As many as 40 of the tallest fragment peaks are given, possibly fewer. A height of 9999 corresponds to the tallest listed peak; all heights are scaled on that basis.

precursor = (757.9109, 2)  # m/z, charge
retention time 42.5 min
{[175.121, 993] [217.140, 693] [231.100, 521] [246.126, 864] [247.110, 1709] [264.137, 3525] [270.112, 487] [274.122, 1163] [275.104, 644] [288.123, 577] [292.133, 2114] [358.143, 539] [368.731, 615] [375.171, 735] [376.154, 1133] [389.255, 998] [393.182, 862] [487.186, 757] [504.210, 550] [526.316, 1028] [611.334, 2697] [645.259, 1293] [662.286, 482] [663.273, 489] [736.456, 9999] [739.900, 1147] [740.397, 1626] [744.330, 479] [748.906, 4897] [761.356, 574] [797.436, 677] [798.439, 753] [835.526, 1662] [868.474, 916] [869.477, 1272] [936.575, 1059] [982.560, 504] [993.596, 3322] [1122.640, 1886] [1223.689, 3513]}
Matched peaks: 175.121 is y1, 389.255 is y3, 526.316 is y4, 736.456 is y6, 368.731 is y6(2+), 835.526 is y7, 936.575 is y8, 993.596 is y9, 1122.640 is y10, 1223.689 is y11, 292.133 is b2, 393.182 is b3, 274.122 is b2-H2O, 275.104 is b2-NH3, 375.171 is b3-H2O, 376.154 is b3-NH3, 504.210 is b4-H2O, 662.286 is b6-H2O, 663.273 is b6-NH3, 761.356 is b7-H2O, 264.137 is a2, 748.906 is precursor-H2O(2+), 231.100 is internal TE, 270.112 is internal TEG-H2O, 288.123 is internal TEG
Peptide matches:
1. QYTEGTVPLHTLR, probability 99%
Modifications: none; Molecular formula: C67H107N19O21; Intensity explained: 73%; Backbone bonds with an ion: 9 of 12; Protein match: Small ribosomal subunit protein uS3 (rpsC, A0AB35G0I9); Neutral mass: 1513.807 Da; Specificity: one end was not made by the enzyme

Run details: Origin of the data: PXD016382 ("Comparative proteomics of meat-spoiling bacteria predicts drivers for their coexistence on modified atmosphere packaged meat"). The sample: material: bacterial cells; medium: meat simulation medium; time: exponential growth phase. Proteolysis was carried out with trypsin. The mass spectrometer used was Q Exactive HF-X, with HCD as the fragmentation method.